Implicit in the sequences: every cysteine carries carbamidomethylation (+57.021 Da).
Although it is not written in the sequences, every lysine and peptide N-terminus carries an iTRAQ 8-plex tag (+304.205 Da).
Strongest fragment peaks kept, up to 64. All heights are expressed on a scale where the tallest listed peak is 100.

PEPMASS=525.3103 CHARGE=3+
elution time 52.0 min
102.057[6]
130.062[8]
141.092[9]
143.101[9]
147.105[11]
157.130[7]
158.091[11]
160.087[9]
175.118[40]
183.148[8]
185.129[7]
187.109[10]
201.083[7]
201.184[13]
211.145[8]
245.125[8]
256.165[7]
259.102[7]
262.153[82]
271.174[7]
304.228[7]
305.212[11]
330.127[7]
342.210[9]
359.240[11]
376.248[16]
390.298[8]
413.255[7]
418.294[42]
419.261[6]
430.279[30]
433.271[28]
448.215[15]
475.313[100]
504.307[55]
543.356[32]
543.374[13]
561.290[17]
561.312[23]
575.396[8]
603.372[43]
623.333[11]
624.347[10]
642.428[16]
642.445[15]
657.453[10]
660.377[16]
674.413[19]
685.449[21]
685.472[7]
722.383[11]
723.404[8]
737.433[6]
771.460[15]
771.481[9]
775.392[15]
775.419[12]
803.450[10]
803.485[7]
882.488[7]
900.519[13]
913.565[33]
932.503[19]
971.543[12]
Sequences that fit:
#1 AGAVAEEVLAAIR [99%]
Monoisotopic mass: 1572.9142 Da
Precursor mass error: -3.3 ppm
Order not shown by the fragments: A11-I12
Ions assigned: 504.307 (b3), 603.372 (b4), 175.118 (y1), 543.356 (y5), 430.279 (y4), 433.271 (b2), 932.503 (b7), 674.413 (b5), 642.428 (y6), 376.248 (b1), 900.519 (y8), 971.543 (y9), 158.091 (y1-NH3), 305.212 (tag ion), 359.240 (y3), 803.450 (b6), 342.210 (y3-NH3), 771.481 (y7), 256.165 (int LAA), 271.174 (y2-NH3), 330.127 (int AEE), 882.488 (y8-H2O), 413.255 (y4-NH3)
Probably mixed in: LGPLLDVLADSR, charge 3, m/z 524.98; its peaks: 448.215 (y4), 685.449 (b4), 775.392 (y7), 913.565 (b6)

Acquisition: The sample was sourced from Mus musculus. Sample details: material: cultured fibroblast cells; time: 24 h treatment; medium: DMEM with 10% fetal bovine serum; mixed in run: normal NIH-3T3 and Ras-transformed NIH-3T3 cells treated with vehicle (DMSO), geldanamycin, PU-H71 or pochoxime A. The proteins underwent trypsin digestion. The peptides were measured on TripleTOF 5600.